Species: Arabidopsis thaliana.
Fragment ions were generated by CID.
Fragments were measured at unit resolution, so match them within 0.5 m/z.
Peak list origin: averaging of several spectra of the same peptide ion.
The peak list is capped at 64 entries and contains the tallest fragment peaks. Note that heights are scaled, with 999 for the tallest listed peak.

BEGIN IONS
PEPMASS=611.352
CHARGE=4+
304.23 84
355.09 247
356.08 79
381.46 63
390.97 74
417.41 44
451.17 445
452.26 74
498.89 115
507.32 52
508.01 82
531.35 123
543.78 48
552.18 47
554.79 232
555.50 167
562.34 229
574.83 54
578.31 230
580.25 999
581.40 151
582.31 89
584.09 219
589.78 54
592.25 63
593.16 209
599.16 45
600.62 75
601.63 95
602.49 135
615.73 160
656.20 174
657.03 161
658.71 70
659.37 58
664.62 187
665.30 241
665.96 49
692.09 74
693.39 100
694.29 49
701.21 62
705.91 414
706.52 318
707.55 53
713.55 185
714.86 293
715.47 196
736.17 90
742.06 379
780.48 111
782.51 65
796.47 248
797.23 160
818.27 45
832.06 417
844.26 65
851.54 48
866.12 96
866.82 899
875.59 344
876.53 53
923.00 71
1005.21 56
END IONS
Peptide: [+304.2054]-NLFHAILDTVYASLEK[+304.2054]
Probability correct: 0.90
Also possible: none found
Chemical formula: C99[13C]14H180N26[15N]2O31
Bond coverage: 6 of 15
Protein's organism: Arabidopsis thaliana
Order taken from the database: N1-V10
Fragment matches: y1 (451.17), y2 (580.25), y3 (693.39), y4 (780.48), y5 (851.54), y6++ (508.01), b10++ (714.86), b11++ (796.47), b12++ (832.06), b13++ (875.59), y2-H2O (562.34), b10-H2O++ (705.91), y9++ or b9++ (665.30), y1 isotope (452.26), y2 isotope (581.40), y3 isotope (694.29)